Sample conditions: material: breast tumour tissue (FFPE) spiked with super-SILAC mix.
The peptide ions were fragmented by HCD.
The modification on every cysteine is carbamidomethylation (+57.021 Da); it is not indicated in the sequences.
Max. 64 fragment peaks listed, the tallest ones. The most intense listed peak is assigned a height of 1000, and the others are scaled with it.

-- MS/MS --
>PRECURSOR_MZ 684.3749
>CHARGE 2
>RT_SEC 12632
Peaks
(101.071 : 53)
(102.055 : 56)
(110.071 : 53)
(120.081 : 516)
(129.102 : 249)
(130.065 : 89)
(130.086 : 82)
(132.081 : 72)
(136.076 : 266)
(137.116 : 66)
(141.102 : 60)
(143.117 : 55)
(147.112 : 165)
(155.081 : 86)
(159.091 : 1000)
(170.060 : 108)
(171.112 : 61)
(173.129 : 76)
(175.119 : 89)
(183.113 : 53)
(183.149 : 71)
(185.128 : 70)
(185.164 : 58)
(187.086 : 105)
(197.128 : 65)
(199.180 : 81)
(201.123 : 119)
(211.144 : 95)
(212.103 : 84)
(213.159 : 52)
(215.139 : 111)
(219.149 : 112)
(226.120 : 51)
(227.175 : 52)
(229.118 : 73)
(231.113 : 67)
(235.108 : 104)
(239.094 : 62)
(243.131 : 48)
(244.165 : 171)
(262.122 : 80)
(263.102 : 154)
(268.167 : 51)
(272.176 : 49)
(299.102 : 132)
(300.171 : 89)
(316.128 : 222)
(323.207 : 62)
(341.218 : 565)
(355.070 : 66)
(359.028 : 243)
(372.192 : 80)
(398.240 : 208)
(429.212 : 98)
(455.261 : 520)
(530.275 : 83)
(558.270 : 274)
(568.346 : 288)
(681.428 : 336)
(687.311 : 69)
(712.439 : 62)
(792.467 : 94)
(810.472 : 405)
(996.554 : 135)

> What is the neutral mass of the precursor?
The m/z less the proton mass (1.00728), all multiplied by 2, is 1366.735 Da.

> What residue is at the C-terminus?
Residue: lysine (K).

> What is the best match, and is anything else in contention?
[Gln->pyro-Glu]-QFLWELIGGPPK 0.99

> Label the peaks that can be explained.
* 147.112 = y1
* 244.165 = y2
* 341.218 = y3
* 398.240 = y4
* 455.261 = y5
* 568.346 = y6
* 681.428 = y7
* 810.472 = y8
* 996.554 = y9
* 372.192 = b3
* 558.270 = b4
* 687.311 = b5
* 129.102 = y1-H2O
* 130.086 = y1-NH3
* 323.207 = y3-H2O
* 792.467 = y8-H2O
* 231.113 = a2
* 530.275 = a4
* 143.117 = internal IG-CO
* 155.081 = internal GP
* 171.112 = internal IG
* 199.180 = internal LI-CO
* 212.103 = internal GGP
* 227.175 = internal LI
* 272.176 = internal LW-CO
* 300.171 = internal LW
* 316.128 = internal WE
* 429.212 = internal LWE
* 101.071 = Imm-Q
* 102.055 = Imm-E
* 120.081 = Imm-F
* 159.091 = Imm-W

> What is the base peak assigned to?
m/z 159.091, ion Imm-W, the immonium ion of tryptophan.